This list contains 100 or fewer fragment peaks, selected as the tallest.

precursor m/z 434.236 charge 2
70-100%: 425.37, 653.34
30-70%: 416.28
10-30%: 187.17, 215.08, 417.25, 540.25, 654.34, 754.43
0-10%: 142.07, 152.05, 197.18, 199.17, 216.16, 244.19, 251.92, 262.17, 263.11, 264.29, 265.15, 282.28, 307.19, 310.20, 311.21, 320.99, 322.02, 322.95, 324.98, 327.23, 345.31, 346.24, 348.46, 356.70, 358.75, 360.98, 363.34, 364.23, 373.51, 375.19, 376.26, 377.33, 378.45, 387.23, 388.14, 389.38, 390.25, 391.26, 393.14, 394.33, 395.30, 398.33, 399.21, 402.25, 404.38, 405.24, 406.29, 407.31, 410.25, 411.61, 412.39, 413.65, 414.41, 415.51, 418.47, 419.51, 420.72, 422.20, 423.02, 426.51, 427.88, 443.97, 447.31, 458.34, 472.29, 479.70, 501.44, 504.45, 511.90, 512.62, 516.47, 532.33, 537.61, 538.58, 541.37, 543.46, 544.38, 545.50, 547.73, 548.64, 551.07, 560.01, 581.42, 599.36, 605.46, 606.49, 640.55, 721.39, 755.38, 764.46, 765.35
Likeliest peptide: ITLFMDK (confidence 99%)
Modified residues: none
Elemental formula: C40H66N8O11S
Share of listed intensity explained: 55%
Residues whose order the peaks leave open: D6-K7
Peak annotations: y2 = 262.17, y3 = 393.14, y4 = 540.25, y5 = 653.34, y6 = 754.43, b2 = 215.08, b2-18 = 197.18, b3-18 = 310.20, a2 = 187.17, p-18^2 = 425.37, y4 13C = 541.37, y5 13C = 654.34, y6 13C = 755.38

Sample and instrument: The sample was prepared from Clostridioides difficile 050-P50-2011. Cells lysed by sonication in urea/thiourea/CHAPS buffer, acetone precipitation, SDS-PAGE with lanes cut into 10 slices, in-gel trypsin digestion; nanoLC (self-packed C18, 80 min acetic acid/acetonitrile gradient) on an Orbitrap Elite. The sample: material: cells (cytoplasmic proteome); genotype: wild type; treatment: low iron; dose: 0.2 µM iron; time: exponential growth phase; medium: Clostridium difficile minimal medium (CDMM). The protease here was trypsin. Setup: LTQ Orbitrap Elite, CID. Expect fragment mass errors of up to 0.5 m/z.